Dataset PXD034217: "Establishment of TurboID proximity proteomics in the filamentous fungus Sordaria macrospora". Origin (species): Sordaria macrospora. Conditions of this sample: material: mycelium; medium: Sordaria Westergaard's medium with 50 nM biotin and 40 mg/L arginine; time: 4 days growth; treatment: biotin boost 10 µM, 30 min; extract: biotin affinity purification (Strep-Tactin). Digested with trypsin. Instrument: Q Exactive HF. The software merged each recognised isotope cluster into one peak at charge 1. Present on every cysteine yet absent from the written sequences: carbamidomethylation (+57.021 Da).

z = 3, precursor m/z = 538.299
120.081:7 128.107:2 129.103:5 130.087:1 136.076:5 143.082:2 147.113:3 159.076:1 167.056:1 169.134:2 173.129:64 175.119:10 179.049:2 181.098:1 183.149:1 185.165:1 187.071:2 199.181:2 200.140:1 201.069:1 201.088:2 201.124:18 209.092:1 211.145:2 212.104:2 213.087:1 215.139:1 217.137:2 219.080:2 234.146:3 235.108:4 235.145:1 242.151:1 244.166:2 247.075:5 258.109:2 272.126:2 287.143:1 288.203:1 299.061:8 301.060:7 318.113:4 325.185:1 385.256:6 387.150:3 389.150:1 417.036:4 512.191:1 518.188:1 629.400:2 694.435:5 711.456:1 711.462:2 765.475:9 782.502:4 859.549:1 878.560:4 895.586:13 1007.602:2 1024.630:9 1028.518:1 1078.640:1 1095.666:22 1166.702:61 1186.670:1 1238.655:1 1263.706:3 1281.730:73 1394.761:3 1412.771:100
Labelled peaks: y1 +R (175.119), y2 +L (288.203), y3 +P (385.256), y6 +GLR (711.462), y7 +A (782.502), y8 +I (895.586), y9 +E (1024.630), y10 +A (1095.666), y11 +A (1166.702), y12 +D (1281.730), y13 +M (1412.771), b2 +SL (201.124), y6-NH3 (694.435), y7-NH3 (765.475), y8-NH3 (878.560), y9-NH3 (1007.602), y10-NH3 (1078.640), y13-H2O (1394.761), a2 (173.129), AA internal (143.082), DA-CO internal (159.076), PL-CO internal (183.149), DA internal (187.071), AE internal (201.088), PL internal (211.145), MD-CO internal (219.080), IAG internal (242.151), MD internal (247.075), DAA internal (258.109), AAE internal (272.126), MDA internal (318.113), DAAE internal (387.150), MDAA internal (389.150)
Sequence: SLMDAAEIAGLRPLR
P(correct): 99%
Elemental formula: C69H121N21O21S
Monoisotopic mass: 1611.8767 Da
Explained intensity: 84%
Bonds covered: 11 of 14
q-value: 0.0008
From protein: Heat shock protein Hsp88 (SMACR_01721, A0A8S8ZYJ1)